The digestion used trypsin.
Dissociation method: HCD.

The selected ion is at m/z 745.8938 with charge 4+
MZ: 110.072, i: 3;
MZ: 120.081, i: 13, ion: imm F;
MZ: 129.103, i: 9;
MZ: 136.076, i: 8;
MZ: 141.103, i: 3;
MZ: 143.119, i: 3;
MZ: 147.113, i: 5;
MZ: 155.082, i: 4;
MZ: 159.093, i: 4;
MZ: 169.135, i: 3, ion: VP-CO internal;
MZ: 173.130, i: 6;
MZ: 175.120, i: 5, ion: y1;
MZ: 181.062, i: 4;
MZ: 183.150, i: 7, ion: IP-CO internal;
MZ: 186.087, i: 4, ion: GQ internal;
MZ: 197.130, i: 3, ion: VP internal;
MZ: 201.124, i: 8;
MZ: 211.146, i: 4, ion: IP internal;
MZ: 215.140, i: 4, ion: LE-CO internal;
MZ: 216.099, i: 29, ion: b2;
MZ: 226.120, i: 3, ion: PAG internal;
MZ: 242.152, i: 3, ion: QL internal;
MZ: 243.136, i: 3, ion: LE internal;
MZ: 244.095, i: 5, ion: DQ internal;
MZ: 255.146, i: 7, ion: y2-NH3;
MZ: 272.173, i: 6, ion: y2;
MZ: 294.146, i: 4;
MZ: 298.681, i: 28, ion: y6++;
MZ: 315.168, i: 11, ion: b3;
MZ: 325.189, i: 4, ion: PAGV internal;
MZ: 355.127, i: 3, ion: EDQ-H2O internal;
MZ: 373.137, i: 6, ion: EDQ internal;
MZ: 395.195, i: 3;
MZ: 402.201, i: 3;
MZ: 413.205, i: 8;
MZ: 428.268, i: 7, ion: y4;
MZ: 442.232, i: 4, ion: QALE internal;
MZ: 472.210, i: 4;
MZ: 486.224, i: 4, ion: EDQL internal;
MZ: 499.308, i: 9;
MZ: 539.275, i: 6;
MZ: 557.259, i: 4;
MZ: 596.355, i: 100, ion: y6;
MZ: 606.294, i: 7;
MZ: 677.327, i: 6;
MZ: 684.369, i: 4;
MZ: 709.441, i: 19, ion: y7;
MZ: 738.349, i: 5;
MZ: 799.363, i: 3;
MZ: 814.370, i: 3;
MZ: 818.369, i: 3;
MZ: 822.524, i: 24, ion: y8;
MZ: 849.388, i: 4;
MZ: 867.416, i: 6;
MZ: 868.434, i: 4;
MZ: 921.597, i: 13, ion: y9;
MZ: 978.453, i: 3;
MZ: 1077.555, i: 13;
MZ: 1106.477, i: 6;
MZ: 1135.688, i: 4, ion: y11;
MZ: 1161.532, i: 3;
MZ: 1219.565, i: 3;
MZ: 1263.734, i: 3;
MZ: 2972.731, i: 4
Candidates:
#1 SQVAGFAGEDQLGQALEGSDVVIIPAGVPR (confidence 90%)
Molecular formula: C130H210N36O44 | Error: +5.3 ppm | Share of listed intensity explained: 65% | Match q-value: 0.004